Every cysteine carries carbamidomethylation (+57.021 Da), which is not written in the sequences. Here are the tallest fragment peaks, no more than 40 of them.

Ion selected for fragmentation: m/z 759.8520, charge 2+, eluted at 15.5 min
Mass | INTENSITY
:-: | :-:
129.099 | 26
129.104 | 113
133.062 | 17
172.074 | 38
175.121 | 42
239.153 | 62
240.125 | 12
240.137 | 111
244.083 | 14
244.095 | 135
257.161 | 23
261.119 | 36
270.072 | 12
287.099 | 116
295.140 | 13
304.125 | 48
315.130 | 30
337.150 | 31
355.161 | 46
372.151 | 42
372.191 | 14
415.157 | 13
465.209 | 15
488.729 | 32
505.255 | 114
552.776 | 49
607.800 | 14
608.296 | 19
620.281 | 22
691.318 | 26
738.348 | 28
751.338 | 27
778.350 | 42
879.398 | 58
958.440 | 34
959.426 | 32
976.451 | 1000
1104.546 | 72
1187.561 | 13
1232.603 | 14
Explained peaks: 175.121: y1, 505.255: y4, 620.281: y5, 691.318: y6, 778.350: y7, 879.398: y8, 976.451: y9, 488.729: y9++, 1104.546: y10, 552.776: y10++, 1232.603: y11, 172.074: b2, 287.099: b3, 415.157: b4, 257.161: y2-NH3, 958.440: y9-H2O, 959.426: y9-NH3, 607.800: y11-H2O++, 608.296: y11-NH3++, 751.338: prec-NH3++, 315.130: int(ADQ)
Sequence: (carb)-GADQKPTSADCAVR
Estimated confidence: 0.99
PTMs: carbamylation on the N-terminus
Chemical formula: C59H99N21O24S
Calculated mass: 1517.6893 Da
Mass error: +0.1 ppm
Intensity explained: 70%
Bond coverage: 10 of 13
Measured neutral mass: 1517.689 Da

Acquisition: Origin (species): Homo sapiens. Sample details: clinical group: histologically normal; time: fetal; material: testis; extract: basic reversed-phase peptide fractionation; method: basic reversed-phase fractionation, LTQ Orbitrap Elite; fraction: 01. Proteolysis: trypsin. Precursors were fragmented using HCD.